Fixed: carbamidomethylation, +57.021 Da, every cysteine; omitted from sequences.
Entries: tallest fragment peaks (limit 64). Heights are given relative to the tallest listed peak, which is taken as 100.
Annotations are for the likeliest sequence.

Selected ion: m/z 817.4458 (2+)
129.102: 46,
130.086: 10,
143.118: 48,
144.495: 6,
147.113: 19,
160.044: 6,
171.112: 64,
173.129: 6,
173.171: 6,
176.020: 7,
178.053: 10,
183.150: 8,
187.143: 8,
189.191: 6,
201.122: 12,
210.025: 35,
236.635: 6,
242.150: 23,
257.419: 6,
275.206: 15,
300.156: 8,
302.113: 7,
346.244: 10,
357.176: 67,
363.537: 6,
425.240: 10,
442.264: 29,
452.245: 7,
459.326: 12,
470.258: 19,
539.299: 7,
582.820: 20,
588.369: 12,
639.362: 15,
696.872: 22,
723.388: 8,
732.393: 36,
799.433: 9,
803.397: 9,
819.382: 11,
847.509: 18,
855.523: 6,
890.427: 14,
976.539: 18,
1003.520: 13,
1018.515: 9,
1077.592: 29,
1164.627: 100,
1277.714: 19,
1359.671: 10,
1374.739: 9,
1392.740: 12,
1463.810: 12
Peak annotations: 129.10 (y1-H2O); 130.09 (y1-NH3); 143.12 (a2); 147.11 (y1); 171.11 (b2); 173.13 (IS-CO internal); 201.12 (IS internal); 242.15 (b3); 275.21 (y2); 300.16 (LAD internal); 346.24 (y3); 357.18 (b4); 442.26 (a5); 452.25 (b5-H2O); 459.33 (y4); 470.26 (b5); 539.30 (y9++); 582.82 (y10++); 588.37 (y5); 639.36 (y11++); 696.87 (y12++); 723.39 (y13-H2O++); 732.39 (y13++); 847.51 (y7); 976.54 (y8); 1077.59 (y9); 1164.63 (y10); 1277.71 (y11); 1359.67 (b13); 1374.74 (y12-H2O); 1392.74 (y12)
Leading candidate: GLADISTEMKELAKK
Confidence in the match: very high
Not ruled out: none close
Mass error: +0.8 ppm; Backbone bonds with an ion: 12 of 14; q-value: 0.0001; Observed mass: 1632.877 Da; Residues whose order the peaks leave open: G1-L2, M9-K10

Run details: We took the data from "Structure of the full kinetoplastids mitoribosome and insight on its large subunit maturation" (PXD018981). Organisms in this study: Leishmania tarentolae and Trypanosoma cruzi cruzi. The digestion used trypsin. Spectrometer: Q Exactive.